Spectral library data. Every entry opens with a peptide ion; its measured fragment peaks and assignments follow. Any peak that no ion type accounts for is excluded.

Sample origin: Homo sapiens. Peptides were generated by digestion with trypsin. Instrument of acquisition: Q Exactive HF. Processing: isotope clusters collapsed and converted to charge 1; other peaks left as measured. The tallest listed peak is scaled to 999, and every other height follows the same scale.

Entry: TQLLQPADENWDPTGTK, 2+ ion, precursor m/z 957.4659
199.18 | 83 <internal LL-CO>
202.12 | 31 <a2>
212.10 | 59 <b2-H2O>
213.09 | 63 <b2-NH3>
226.12 | 41 <internal QP>
227.17 | 73 <internal LL>
230.11 | 999 <b2>
242.15 | 73 <internal QL>
284.12 | 42 <internal PAD>
305.18 | 53 <y3>
325.19 | 60 <b3-H2O>
326.17 | 46 <b3-NH3>
343.20 | 690 <b3>
355.23 | 59 <internal QLL>
357.18 | 52 <internal PTGT>
406.23 | 36 <y4>
413.17 | 52 <internal PADE>
416.16 | 20 <internal NWD>
428.29 | 49 <a4>
438.27 | 27 <b4-H2O>
439.26 | 26 <b4-NH3>
456.28 | 111 <b4>
485.27 | 73 <y5-H2O>
503.28 | 748 <y5>
584.34 | 19 <b5>
600.29 | 19 <y6-H2O>
618.31 | 148 <y6>
665.80 | 24 <y12²⁺>
713.29 | 31 <internal PADENW>
804.39 | 75 <y7>
918.43 | 72 <y8>
1047.47 | 93 <y9>
1162.49 | 71 <y10>
1233.54 | 30 <y11>
1312.58 | 31 <y12-H2O>
1313.57 | 51 <y12-NH3>
1330.59 | 702 <y12>
1441.62 | 178 <y13-NH3>
1571.74 | 65 <y14>
Reliability: very high, 99%

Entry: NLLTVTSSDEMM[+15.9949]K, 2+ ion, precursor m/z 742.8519
147.11 | 84 <y1>
173.13 | 121 <internal TV-CO>
183.11 | 98 <internal TV-H2O>
200.14 | 999 <a2>
201.12 | 129 <internal TV>
228.13 | 635 <b2>
294.15 | 126 <y2>
341.22 | 303 <b3>
424.25 | 194 <b4-H2O>
425.19 | 128 <y3>
669.25 | 111 <y5>
843.31 | 107 <y7>
880.37 | 350 <y8-CH4SO>
944.37 | 241 <y8>
1043.42 | 82 <y9>
1080.48 | 384 <y10-CH4SO>
1144.47 | 161 <y10>
1193.57 | 86 <y11-CH4SO>
Reliability: high, 95%
Could also be: NLLTVTSSDEM[+15.9949]MK (very low, 5%)